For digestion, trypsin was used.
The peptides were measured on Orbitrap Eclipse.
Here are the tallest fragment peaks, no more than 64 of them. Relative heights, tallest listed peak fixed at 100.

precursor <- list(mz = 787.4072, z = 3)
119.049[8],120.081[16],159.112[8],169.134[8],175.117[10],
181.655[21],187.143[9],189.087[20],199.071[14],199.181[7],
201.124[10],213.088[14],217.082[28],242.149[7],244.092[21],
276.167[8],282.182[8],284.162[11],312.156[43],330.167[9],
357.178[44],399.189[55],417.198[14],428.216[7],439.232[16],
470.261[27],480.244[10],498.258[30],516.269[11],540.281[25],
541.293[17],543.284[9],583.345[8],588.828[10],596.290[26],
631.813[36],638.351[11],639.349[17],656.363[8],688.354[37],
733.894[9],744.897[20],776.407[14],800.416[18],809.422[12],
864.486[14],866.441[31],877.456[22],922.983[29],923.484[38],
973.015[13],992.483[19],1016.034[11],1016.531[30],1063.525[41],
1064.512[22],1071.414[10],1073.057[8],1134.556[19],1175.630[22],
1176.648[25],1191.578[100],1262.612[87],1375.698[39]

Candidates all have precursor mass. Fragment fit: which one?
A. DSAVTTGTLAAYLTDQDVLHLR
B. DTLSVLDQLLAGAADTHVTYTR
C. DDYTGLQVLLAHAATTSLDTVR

B
Ion types: b and y; matched: 2 for A, 24 for B and 1 for C.

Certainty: very strong
Peak identities: 175.117 (y1) | 276.167 (y2) | 439.232 (y3) | 540.281 (y4) | 639.349 (y5) | 776.407 (y6) | 877.456 (y7) | 992.483 (y8) | 1063.525 (y9) | 1134.556 (y10) | 1191.578 (y11) | 596.290 (y11^2+) | 1262.612 (y12) | 631.813 (y12^2+) | 1375.698 (y13) | 688.354 (y13^2+) | 744.897 (y14^2+) | 866.441 (y16^2+) | 922.983 (y17^2+) | 1016.034 (y19^2+) | 217.082 (b2) | 330.167 (b3) | 417.198 (b4) | 516.269 (b5) | 800.416 (y15-NH3^2+) | 199.071 (b2-H2O) | 312.156 (b3-H2O) | 399.189 (b4-H2O) | 498.258 (b5-H2O) | 189.087 (a2) | 201.124 (int(LS)) | 242.149 (int(QL)) | 244.092 (int(DQ)) | 357.178 (int(LDQ)) | 470.261 (int(LDQL)) | 923.484 (y17^2+ isotope)